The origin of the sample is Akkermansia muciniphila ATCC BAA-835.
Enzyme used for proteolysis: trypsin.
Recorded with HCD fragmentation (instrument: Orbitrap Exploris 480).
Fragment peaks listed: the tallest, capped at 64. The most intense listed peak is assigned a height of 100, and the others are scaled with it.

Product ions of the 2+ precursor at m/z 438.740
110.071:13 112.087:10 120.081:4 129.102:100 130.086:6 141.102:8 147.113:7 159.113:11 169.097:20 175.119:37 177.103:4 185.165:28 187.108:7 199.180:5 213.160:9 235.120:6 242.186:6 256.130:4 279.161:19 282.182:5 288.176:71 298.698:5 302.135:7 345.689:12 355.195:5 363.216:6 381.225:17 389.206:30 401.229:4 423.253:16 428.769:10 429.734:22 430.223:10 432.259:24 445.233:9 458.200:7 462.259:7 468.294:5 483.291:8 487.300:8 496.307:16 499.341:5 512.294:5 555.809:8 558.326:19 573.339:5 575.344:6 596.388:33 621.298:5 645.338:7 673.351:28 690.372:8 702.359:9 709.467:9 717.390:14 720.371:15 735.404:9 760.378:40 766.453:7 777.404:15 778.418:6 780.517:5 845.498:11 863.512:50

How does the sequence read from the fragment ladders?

Precursor at m/z 438.740 and 2+, hence neutral mass 875.465 Da.

Starting from water plus a proton (19.018), the y series reads from the C-terminus:
y1 175.119: +156.101 = R
y3 462.259: +287.140 = a gap that may be M + R, or T + W (this step gives no order)
y4 575.344: +113.085 = L/I
y5 690.372: +115.028 = D
y6 777.404: +87.032 = S
Subtract the last y ion from the whole peptide (MH+): 99.07 = V

b series read N-terminus first; origin at a proton (1.007):
b2 187.108: +186.101 = a gap that may be S + V (this step gives no order)
b3 302.135: +115.027 = D
b? 702.359: +400.224 = an unassigned stretch
Subtracting water and the last b ion from MH+: 156.10 = R

Sequence with mass gaps: VSDL(287.140 Da)R. Mass does not tell L from I, so L stands for either.

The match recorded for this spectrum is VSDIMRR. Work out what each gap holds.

287.140: MR, 287.142 by calculation
The peptide's calculated mass is 875.465 Da.

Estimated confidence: near certain, 99%
Assignments:
112.087  immonium R-NH3
159.113  a2
169.097  b2-H2O
175.119  y1
187.108  b2
288.176  y4(2+)
302.135  b3
345.689  y5(2+)
389.206  y6(2+)
429.734  precursor-H2O(2+)
430.223  precursor-NH3(2+)
445.233  y3-NH3
462.259  y3
575.344  y4
673.351  y5-NH3
690.372  y5
702.359  b6
760.378  y6-NH3
777.404  y6